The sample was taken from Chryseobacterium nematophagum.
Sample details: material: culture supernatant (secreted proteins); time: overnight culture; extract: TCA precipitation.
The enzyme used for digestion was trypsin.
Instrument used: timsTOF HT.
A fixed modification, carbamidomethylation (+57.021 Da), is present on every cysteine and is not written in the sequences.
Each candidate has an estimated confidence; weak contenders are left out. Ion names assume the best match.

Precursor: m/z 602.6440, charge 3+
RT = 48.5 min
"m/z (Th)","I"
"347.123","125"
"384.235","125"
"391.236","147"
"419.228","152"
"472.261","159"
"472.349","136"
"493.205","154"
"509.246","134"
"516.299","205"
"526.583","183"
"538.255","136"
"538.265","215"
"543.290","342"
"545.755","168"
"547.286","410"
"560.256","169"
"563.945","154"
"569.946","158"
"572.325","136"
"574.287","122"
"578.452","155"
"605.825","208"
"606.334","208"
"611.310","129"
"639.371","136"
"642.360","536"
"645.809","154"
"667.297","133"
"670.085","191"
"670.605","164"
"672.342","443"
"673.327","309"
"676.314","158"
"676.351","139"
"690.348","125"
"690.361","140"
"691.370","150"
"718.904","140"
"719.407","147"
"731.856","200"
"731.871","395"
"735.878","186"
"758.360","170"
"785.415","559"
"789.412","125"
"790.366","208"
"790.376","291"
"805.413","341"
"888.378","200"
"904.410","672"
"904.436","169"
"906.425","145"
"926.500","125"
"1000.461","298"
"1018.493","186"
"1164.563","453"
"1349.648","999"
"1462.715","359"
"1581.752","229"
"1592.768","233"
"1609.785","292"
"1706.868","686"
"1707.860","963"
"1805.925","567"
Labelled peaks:
- 509.246: y8^2
- 543.290: internal PFINA
- 547.286: y4
- 642.360: b6
- 676.314: y5
- 690.361: internal PFINAF
- 731.871: y12^2
- 790.366: y6
- 805.413: y13^2
- 904.410: y7
- 1000.461: y8-17
- 1164.563: y9
- 1349.648: y11
- 1462.715: y12
- 1592.768: y13-17
- 1609.785: y13
- 1706.868: y14
- 1707.860: y14 M+1
- 1805.925: prec
Sequence: VPFINAFLNNEDEKR
Assignment confidence: secure
Other candidates: n/a
Mods: none; Elemental formula: C81H124N22O25; Explained intensity: 50%; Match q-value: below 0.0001; Organism: Chryseobacterium nematophagum; Precursor neutral mass: 1804.910 Da